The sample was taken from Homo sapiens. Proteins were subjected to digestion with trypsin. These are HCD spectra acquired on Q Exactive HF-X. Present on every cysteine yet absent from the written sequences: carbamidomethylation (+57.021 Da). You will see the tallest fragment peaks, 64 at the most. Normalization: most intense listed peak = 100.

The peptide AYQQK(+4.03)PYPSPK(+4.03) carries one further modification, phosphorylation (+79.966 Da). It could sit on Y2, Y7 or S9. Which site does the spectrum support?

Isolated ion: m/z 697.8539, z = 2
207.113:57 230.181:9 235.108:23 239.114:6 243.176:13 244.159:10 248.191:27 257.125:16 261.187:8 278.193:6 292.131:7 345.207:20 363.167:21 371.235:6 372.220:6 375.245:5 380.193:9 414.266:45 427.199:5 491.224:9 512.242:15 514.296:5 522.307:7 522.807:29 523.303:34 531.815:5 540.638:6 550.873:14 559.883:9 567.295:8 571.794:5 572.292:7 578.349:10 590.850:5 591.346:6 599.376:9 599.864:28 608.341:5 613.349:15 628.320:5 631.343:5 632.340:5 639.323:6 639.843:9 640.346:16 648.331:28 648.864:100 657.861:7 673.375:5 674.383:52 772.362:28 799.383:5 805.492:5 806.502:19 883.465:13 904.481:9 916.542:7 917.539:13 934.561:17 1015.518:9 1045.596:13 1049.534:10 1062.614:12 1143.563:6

The observation of y4 at 512.242 and b7 at 883.465 is consistent with S9 and inconsistent with Y7. For b2 at 235.108, b3 at 363.167 and y6 at 772.362, S9 gives a match and placement on Y2 gives none. The modification lies on S9, hence AYQQK(+4.03)PYPS(+79.97)PK(+4.03).

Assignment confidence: very strong
Assigned peaks: 207.113 [a2] | 230.181 [y2-H2O] | 235.108 [b2] | 248.191 [y2] | 257.125 [internal QQ] | 261.187 [internal QK(+4.03)] | 292.131 [internal YQ] | 363.167 [b3] | 414.266 [y4-H3PO4] | 491.224 [b4] | 512.242 [y4] | 531.815 [y9-H3PO4++] | 571.794 [y9-H2O++] | 572.292 [y9-NH3++] | 613.349 [y10-H3PO4++] | 648.864 [precursor-H3PO4++] | 674.383 [y6-H3PO4] | 772.362 [y6] | 806.502 [y7-H3PO4] | 883.465 [b7] | 904.481 [y7] | 934.561 [y8-H3PO4] | 1015.518 [y8-NH3] | 1049.534 [b9-H3PO4] | 1062.614 [y9-H3PO4] | 1143.563 [y9-NH3]